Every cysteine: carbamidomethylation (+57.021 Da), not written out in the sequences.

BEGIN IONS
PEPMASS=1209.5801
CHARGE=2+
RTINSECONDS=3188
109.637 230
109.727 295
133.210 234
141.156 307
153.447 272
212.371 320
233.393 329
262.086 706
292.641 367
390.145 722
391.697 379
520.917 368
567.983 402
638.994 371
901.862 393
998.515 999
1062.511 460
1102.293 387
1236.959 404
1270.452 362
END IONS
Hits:
1. M[Oxidation]NQYETVFILTPVLSDEQM[Oxidation]K | uncertain
Observed mass: 2417.146 Da
Marked peaks: y9 = 1062.511, b2 = 262.086, b3 = 390.145, y9-CH4SO = 998.515

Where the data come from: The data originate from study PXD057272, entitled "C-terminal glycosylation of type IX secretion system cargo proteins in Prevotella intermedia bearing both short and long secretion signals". Origin (species): Prevotella intermedia ATCC 25611 = DSM 20706. Recorded for this sample: strain: ATCC 25611; medium: brain-heart infusion and tryptic soy broth with hemin, vitamin K and cysteine; time: 24 h growth. Digestion: trypsin. Spectra from Orbitrap Fusion Lumos.